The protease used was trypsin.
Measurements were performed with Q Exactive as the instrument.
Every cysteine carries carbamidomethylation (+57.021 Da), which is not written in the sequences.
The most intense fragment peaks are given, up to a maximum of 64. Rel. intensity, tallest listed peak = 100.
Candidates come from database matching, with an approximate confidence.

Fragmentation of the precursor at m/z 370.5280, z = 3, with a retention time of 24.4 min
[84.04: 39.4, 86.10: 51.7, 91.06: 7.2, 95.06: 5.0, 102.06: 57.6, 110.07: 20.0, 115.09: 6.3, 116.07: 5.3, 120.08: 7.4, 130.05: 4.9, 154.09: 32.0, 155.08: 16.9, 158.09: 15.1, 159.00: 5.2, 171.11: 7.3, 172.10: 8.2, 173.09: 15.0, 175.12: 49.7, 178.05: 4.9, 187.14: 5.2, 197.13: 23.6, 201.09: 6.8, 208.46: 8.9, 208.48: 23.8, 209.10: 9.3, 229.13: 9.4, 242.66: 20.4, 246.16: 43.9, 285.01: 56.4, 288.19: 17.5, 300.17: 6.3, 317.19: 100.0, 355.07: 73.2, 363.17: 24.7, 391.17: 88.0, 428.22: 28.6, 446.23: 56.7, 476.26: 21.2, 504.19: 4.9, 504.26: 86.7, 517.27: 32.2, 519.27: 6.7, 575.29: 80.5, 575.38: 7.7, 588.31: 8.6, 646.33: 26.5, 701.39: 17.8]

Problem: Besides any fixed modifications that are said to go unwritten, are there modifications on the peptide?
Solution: No, none to report.

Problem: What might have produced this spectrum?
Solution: EAAHLAAEAAR (confidence 0.99)

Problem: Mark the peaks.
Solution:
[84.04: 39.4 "immonium E-H2O", 86.10: 51.7 "immonium L/I", 91.06: 7.2 "unassigned", 95.06: 5.0 "unassigned", 102.06: 57.6 "a1", 110.07: 20.0 "immonium H", 115.09: 6.3 "unassigned", 116.07: 5.3 "unassigned", 120.08: 7.4 "unassigned", 130.05: 4.9 "unassigned", 154.09: 32.0 "unassigned", 155.08: 16.9 "unassigned", 158.09: 15.1 "y1-NH3", 159.00: 5.2 "unassigned", 171.11: 7.3 "unassigned", 172.10: 8.2 "unassigned", 173.09: 15.0 "a2", 175.12: 49.7 "y1", 178.05: 4.9 "unassigned", 187.14: 5.2 "unassigned", 197.13: 23.6 "unassigned", 201.09: 6.8 "b2", 208.46: 8.9 "unassigned", 208.48: 23.8 "unassigned", 209.10: 9.3 "AH internal", 229.13: 9.4 "y2-NH3", 242.66: 20.4 "unassigned", 246.16: 43.9 "y2", 285.01: 56.4 "unassigned", 288.19: 17.5 "unassigned", 300.17: 6.3 "y3-NH3", 317.19: 100.0 "y3", 355.07: 73.2 "unassigned", 363.17: 24.7 "unassigned", 391.17: 88.0 "b4-H2O", 428.22: 28.6 "y4-H2O", 446.23: 56.7 "y4", 476.26: 21.2 "unassigned", 504.19: 4.9 "unassigned", 504.26: 86.7 "b5-H2O", 517.27: 32.2 "y5", 519.27: 6.7 "unassigned", 575.29: 80.5 "b6-H2O", 575.38: 7.7 "unassigned", 588.31: 8.6 "y6", 646.33: 26.5 "b7-H2O", 701.39: 17.8 "y7"]

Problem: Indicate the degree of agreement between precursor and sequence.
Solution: The computed m/z is 370.5281; the error is therefore -0.3 ppm.